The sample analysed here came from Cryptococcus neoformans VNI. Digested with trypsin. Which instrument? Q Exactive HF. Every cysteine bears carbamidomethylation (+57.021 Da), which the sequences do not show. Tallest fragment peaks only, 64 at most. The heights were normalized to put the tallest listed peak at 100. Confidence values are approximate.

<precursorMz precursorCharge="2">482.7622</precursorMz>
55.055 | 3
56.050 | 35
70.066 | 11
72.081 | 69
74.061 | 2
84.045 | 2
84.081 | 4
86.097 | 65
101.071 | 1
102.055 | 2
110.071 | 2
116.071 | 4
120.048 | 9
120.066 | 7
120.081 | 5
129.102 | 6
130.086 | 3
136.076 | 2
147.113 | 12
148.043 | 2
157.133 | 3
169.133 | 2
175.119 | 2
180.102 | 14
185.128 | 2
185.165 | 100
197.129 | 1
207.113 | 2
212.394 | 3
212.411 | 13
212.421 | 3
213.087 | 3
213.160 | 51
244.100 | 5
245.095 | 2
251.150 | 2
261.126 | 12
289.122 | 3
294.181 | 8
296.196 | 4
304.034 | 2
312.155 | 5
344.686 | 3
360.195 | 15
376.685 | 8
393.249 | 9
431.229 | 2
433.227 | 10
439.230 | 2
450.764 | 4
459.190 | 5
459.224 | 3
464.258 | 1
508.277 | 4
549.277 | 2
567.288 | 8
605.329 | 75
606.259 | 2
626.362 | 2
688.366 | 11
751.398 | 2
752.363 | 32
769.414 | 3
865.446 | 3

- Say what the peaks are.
  y1 = 147.113, y2 = 294.181, y3 = 393.249, y4 = 508.277, y5 = 605.329, y6 = 752.363, y6^2 = 376.685, y7 = 865.446, y7^2 = 433.227, b2 = 213.160, b3 = 360.195, y1-H2O = 129.102, y1-NH3 = 130.086, y6-CH4SO = 688.366, y6-CH4SO^2 = 344.686, b3-CH4SO = 296.196, a2 = 185.165, parent-CH4SO^2 = 450.764, int PD = 213.087, int M[Oxidation]P = 245.095, int LM[Oxidation] = 261.126, int PDV = 312.155, int M[Oxidation]PDV = 459.190, int PDVF = 459.224, immonium P = 70.066, immonium V = 72.081, immonium K-NH3 = 84.081, immonium L/I = 86.097, immonium F = 120.081

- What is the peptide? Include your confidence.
  VLM[Oxidation]PDVFK
ID confidence: 99%
Not ruled out: -

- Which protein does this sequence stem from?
  Dienelactone hydrolase domain-containing protein (CNAG_04443, J9VSC3), residues 151 to 158.